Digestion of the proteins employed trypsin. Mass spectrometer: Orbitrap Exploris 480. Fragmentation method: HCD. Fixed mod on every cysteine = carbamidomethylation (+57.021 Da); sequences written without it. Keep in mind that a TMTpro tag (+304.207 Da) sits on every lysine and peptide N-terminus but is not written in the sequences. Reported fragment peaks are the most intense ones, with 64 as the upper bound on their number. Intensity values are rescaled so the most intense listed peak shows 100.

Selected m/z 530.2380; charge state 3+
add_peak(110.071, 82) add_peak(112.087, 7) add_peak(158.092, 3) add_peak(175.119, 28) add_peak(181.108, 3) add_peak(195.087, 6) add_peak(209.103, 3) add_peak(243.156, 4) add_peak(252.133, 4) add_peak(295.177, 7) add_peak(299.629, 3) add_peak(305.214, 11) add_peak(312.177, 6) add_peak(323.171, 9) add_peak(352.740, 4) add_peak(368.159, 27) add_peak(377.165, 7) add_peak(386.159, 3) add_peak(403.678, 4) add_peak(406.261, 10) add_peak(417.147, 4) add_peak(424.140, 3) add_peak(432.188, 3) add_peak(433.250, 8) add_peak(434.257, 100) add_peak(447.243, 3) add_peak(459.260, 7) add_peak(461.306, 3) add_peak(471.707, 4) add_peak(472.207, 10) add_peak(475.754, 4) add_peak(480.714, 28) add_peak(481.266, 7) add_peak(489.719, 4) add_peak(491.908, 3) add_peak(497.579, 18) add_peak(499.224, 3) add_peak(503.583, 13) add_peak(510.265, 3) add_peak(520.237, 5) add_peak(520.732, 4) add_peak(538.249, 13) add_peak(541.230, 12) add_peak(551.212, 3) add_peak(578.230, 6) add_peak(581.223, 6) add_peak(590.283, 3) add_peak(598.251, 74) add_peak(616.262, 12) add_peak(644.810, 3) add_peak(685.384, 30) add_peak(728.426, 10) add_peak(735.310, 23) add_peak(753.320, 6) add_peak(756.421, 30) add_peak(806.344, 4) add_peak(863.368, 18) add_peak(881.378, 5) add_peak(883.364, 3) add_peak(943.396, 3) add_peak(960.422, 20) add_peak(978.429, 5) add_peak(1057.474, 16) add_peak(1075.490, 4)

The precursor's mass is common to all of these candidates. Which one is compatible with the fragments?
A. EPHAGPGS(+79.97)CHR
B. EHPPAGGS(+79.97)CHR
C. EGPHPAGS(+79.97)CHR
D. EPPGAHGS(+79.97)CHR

D
b and y ions matched to peaks: 7 for A, 7 for B, 7 for C and 10 for D.

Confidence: 99%
Fragment ions: 434.26: b1, 110.07: imm. H, 598.25: y5-H3PO4, 685.38: b4, 756.42: b5, 480.71: y9-H3PO4++, 175.12: y1, 368.16: y6-H3PO4++, 735.31: y6-H3PO4, 960.42: y9-H3PO4, 863.37: y8-H3PO4, 497.58: prec-H3PO4+++, 1057.47: y10-H3PO4, 541.23: y4-H3PO4, 305.21: intact tag, 728.43: a5, 406.26: a1, 472.21: y3, 323.17: PPGA internal, 112.09: imm. R-NH3, 578.23: y10++, 312.18: y2, 195.09: HG internal, 806.34: y7-H3PO4, 417.15: y6++, 252.13: PPG internal, 403.68: y7-H3PO4++, 475.75: b7++, 209.10: AH internal, 510.27: b8-H3PO4++, 158.09: y1-NH3, 447.24: b6++, 432.19: y8-H3PO4++, 299.63: y5-H3PO4++, 181.11: AH-CO internal, 590.28: b9-H3PO4++